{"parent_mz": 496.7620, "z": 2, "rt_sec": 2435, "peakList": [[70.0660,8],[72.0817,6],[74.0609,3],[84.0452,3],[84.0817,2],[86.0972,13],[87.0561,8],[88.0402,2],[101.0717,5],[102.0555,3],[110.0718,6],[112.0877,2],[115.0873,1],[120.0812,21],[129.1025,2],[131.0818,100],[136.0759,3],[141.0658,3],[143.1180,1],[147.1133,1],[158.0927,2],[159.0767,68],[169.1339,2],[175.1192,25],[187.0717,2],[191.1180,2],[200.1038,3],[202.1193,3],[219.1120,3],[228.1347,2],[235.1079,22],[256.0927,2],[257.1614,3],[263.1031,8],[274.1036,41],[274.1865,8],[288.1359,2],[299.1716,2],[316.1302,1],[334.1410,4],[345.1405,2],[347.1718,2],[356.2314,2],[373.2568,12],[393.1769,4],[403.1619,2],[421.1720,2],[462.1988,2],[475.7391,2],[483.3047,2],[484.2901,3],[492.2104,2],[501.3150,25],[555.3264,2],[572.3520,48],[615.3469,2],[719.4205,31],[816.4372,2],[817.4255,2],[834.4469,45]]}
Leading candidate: SADFAQVVR
Confidence in the match: confident
Mods: none
Elemental formula: C43H69N13O14
Calculated mass: 991.5087 Da
Mass error: +0.8 ppm
Explained intensity: 89%
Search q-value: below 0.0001
Protein: Dihydroorotate dehydrogenase (quinone) (Pden_2884, A1B624)
Position in protein: 150-158
Taxon: Paracoccus denitrificans
Neutral mass: 991.509 Da
Order not shown by the fragments: S1-A2
Interpreted peaks:
175.1192 → y1
274.1865 → y2
373.2568 → y3
501.3150 → y4
572.3520 → y5
719.4205 → y6
834.4469 → y7
159.0767 → b2
274.1036 → b3
421.1720 → b4
492.2104 → b5
158.0927 → y1-NH3
257.1614 → y2-NH3
356.2314 → y3-NH3
483.3047 → y4-H2O
484.2901 → y4-NH3
555.3264 → y5-NH3
816.4372 → y7-H2O
817.4255 → y7-NH3
141.0658 → b2-H2O
256.0927 → b3-H2O
403.1619 → b4-H2O
131.0818 → a2
393.1769 → a4
187.0717 → AD internal
191.1180 → FA-CO internal
200.1038 → AQ internal
219.1120 → FA internal
228.1347 → QV internal
235.1079 → DF-CO internal
263.1031 → DF internal
299.1716 → AQV internal
334.1410 → ADF internal
347.1718 → FAQ internal
462.1988 → DFAQ internal
72.0817 → imm V
84.0452 → imm Q-NH3
88.0402 → imm D
101.0717 → imm Q
112.0877 → imm R-NH3
120.0812 → imm F

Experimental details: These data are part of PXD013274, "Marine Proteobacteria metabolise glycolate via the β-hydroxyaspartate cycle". Taxonomy: Paracoccus denitrificans PD1222. Experimental condition: strain: PD1222; material: cells; time: mid-exponential phase; extract: SDS lysate, tryptic peptides (SP3). Proteolysis was carried out with trypsin. Spectra were acquired on Q Exactive.